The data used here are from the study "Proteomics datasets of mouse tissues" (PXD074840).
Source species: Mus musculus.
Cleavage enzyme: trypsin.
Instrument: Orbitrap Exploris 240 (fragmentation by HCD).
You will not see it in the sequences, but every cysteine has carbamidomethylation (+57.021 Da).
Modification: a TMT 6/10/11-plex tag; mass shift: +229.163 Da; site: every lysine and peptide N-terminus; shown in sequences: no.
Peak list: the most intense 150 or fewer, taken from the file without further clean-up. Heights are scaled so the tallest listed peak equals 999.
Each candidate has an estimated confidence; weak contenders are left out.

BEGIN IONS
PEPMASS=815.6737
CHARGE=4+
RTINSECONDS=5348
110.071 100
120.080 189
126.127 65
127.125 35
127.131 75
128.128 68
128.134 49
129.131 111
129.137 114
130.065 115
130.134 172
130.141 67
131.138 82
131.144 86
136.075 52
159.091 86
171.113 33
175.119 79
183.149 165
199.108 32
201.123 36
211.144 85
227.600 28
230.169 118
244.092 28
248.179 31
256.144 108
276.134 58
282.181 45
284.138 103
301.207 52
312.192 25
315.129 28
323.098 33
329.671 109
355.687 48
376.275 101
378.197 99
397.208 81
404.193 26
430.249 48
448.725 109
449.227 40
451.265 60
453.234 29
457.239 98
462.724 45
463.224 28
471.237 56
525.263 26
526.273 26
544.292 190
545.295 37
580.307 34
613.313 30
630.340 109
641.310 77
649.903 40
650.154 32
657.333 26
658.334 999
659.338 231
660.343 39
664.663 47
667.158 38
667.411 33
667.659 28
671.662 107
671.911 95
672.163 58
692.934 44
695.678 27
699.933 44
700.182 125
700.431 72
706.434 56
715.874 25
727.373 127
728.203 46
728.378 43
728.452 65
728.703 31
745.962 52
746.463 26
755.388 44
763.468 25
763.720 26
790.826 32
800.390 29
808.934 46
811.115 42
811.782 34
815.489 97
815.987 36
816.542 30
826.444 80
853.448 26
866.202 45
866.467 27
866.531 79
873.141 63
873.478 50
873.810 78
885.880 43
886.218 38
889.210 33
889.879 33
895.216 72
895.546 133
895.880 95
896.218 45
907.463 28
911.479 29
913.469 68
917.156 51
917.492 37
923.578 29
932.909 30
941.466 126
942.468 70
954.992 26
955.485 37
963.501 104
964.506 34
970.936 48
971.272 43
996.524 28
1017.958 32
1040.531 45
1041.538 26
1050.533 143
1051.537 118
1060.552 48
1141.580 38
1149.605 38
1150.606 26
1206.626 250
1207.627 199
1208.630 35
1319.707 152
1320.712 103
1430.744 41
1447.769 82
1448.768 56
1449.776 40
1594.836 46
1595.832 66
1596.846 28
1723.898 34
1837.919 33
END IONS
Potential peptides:
1. AENNPWVTPIADQFQLGVSHVFEYIR: almost certain, 99%
Explained intensity: 64%
Protein match: Ras suppressor protein 1 (Rsu1, Q01730)
Protein positions: 213-238
Protein's organism: Mus musculus
Measured neutral mass: 3258.666 Da
Residues whose order the peaks leave open: P9-A11, D12-Q13, Y24-I25
Peak annotations:
110.071	Imm-H
120.080	Imm-F
126.127	reporter ion
127.125	reporter ion
127.131	reporter ion
128.128	reporter ion
128.134	reporter ion
129.131	reporter ion
129.137	reporter ion
130.134	reporter ion
130.141	reporter ion
131.138	reporter ion
131.144	reporter ion
136.075	Imm-Y
159.091	Imm-W
171.113	int LG
175.119	y(1)
183.149	int PI-28
199.108	int TP
201.123	int VT
211.144	int PI
230.169	intact tag
244.092	int EN
256.144	int PW-28
276.134	int QF
282.181	int PIA
284.138	int PW
301.207	b(1)
312.192	int TPI
315.129	int ADQ
397.208	int PIAD
404.193	int QFQ
430.249	b(2)
451.265	y(3)
471.237	int SHVF
525.263	int PIADQ
544.292	b(3)
545.295	b(3) 13C
580.307	y(4)
613.313	y(15)(3+)
630.340	a(4)
641.310	b(4)-17
658.334	b(4)
659.338	b(4) 13C
660.343	b(4) 13C2
715.874	y(12)-17(2+)
727.373	y(5)
728.378	y(5) 13C
755.388	b(5)
826.444	y(6)
913.469	a(6)
941.466	b(6)
942.468	b(6) 13C
963.501	y(7)
964.506	y(7) 13C
1040.531	b(7)
1041.538	b(7) 13C
1050.533	y(8)
1051.537	y(8) 13C
1141.580	b(8)
1149.605	y(9)
1150.606	y(9) 13C
1206.626	y(10)
1207.627	y(10) 13C
1208.630	y(10) 13C2
1319.707	y(11)
1320.712	y(11) 13C
1430.744	y(12)-17
1447.769	y(12)
1448.768	y(12) 13C
1449.776	y(12) 13C2
1594.836	y(13)
1595.832	y(13) 13C
1596.846	y(13) 13C2
1837.919	y(15)